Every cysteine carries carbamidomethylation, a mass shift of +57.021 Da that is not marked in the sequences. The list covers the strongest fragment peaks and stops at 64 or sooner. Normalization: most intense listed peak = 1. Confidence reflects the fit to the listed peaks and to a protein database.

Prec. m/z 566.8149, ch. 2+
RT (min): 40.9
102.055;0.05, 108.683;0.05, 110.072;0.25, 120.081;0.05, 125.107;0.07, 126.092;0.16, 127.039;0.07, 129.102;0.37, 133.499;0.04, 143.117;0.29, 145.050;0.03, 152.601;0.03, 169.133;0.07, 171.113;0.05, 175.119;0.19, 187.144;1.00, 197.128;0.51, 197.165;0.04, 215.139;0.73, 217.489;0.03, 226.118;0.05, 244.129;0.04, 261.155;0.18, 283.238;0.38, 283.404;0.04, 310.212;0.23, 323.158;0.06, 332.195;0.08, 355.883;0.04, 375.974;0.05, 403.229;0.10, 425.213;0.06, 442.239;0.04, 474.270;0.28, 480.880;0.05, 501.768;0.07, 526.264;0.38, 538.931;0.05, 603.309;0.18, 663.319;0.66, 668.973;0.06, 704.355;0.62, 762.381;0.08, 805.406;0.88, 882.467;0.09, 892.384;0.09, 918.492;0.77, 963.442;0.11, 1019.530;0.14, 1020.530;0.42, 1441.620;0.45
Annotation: 187.144 (a2) | 805.406 (y8) | 918.492 (y9) | 215.139 (b2) | 704.355 (y7) | 197.128 (b2-H2O) | 129.102 (y1-H2O) | 474.270 (y5) | 310.212 (b3-H2O) | 261.155 (y2) | 603.309 (y6) | 1019.530 (y10) | 403.229 (y4) | 332.195 (y3) | 102.055 (immonium E) | 244.129 (y2-NH3)
Candidate: ITLTTEAAANK 0.99
Modified residues: none | Formula: C48H85N13O18 | Theoretical neutral mass: 1131.6136 Da | Mass error: +1.5 ppm | Share of listed intensity explained: 57% | Bonds covered: 9 of 10 | Protein match: Dynein heavy chain at 62B (Dhc62B, Q7KVA7) | Residues: 3067-3077 | Taxon: Drosophila melanogaster | Precursor neutral mass: 1131.615 Da | Order not shown by the fragments: N10-K11

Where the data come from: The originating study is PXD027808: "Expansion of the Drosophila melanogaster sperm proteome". The sample is from Drosophila melanogaster. Sperm in LDS buffer with reducing agent, 1D SDS-PAGE, in-gel trypsin digestion; nano C18 EASY-spray column, 120 min acetonitrile gradient; Q Exactive, data-dependent Top 20 MS/MS. The digesting enzyme was trypsin. The mass spectrometer was Q Exactive.